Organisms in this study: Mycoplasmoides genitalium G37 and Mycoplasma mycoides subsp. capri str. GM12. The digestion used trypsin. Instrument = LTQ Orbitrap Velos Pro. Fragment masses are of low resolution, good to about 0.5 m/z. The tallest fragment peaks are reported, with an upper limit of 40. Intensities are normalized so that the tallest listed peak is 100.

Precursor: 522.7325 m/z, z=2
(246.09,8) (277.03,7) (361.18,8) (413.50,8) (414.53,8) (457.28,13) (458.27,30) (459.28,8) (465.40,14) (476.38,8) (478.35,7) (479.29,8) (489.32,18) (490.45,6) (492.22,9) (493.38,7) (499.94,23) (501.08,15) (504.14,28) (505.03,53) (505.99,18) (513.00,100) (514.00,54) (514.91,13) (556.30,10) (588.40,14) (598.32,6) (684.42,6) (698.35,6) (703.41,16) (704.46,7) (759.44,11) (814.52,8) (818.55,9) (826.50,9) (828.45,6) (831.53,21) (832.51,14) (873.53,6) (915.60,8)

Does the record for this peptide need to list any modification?
No, there is none to report.

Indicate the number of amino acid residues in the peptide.
9 residues.

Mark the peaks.
- y(3), 361.18
- y(4), 489.32
- y(5), 588.40
- y(6), 703.41
- y(8)++, 465.40
- b(4), 457.28
- b(5), 556.30
- b(6), 684.42
- y(7)-H2O, 814.52
- y(4) M+1, 490.45
- y(6) M+1, 704.46

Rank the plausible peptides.
DPEDVQEGR (0.99)